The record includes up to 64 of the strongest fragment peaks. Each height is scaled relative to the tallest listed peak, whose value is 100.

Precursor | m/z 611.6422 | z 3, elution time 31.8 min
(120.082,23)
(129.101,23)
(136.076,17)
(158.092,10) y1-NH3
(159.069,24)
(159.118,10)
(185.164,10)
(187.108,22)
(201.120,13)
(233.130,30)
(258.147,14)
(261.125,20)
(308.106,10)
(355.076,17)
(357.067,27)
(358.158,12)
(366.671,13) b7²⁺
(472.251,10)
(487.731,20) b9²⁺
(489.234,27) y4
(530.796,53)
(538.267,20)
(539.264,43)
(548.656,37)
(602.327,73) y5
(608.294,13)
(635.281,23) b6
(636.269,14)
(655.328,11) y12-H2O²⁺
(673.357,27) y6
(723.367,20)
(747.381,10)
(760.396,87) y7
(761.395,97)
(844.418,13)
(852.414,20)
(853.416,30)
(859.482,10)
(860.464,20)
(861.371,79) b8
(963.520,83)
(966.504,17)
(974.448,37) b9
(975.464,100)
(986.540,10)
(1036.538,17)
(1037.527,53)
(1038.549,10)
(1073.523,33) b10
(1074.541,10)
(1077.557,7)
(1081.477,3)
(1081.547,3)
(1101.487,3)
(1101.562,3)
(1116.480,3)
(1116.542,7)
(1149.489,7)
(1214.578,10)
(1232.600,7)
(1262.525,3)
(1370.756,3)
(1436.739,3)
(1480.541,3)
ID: GPHVDEPELVSALQEGR
Certainty: 0.99
Competing matches: none in contention
Mods: none
Calculated monoisotopic mass: 1831.9064 Da
Explained intensity: 30%
Backbone bonds with an ion: 8 of 16
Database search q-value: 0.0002
Measured neutral mass: 1831.905 Da

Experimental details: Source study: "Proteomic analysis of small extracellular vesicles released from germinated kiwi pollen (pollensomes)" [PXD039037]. The sample under study is from Actinidia chinensis. Experimental condition: material: extracellular vesicles from pollen; treatment: germinated pollen; medium: germination medium (10% sucrose, boric acid, calcium nitrate). The peptides come from proteins digested with trypsin. The instrument in this experiment was TripleTOF 6600.